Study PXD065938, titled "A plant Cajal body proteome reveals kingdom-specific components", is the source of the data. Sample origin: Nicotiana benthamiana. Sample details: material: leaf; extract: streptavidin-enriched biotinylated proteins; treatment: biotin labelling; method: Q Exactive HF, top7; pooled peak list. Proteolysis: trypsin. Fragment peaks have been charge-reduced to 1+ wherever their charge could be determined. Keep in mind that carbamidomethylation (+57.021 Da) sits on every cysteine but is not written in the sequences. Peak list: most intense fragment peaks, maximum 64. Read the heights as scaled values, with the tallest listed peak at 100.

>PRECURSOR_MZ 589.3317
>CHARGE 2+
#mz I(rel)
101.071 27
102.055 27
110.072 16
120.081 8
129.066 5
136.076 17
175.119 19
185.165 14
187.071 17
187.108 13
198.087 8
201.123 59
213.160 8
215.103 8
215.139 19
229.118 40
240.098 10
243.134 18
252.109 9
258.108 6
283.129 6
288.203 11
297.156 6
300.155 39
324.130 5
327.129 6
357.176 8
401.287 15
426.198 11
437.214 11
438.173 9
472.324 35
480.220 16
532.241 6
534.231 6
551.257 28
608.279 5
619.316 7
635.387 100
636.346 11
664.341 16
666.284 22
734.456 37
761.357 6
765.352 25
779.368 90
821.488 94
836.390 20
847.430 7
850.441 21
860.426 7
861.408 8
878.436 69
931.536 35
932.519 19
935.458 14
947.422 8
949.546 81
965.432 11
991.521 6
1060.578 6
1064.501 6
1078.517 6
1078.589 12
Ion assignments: 101.07 immonium Q | 102.06 immonium E | 136.08 immonium Y | 175.12 y1+ | 187.11 internal SV | 201.12 a2+ | 229.12 b2+ | 240.10 internal EQ-H2O | 258.11 internal EQ | 288.20 y2+ | 357.18 b3+ | 401.29 y3+ | 426.20 b4-H2O+ | 472.32 y4+ | 635.39 y5+ | 734.46 y6+ | 821.49 y7+ | 931.54 y8-H2O+ | 932.52 y8-NH3+ | 949.55 y8+ | 1060.58 y9-H2O+ | 1078.59 y9+
Ranking: {"VEQSVYALLR": "99%"}
Modifications: none | Calculated mass: 1176.6503 Da | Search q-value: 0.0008 | Precursor neutral mass: 1176.649 Da | Residues the ladder does not order: none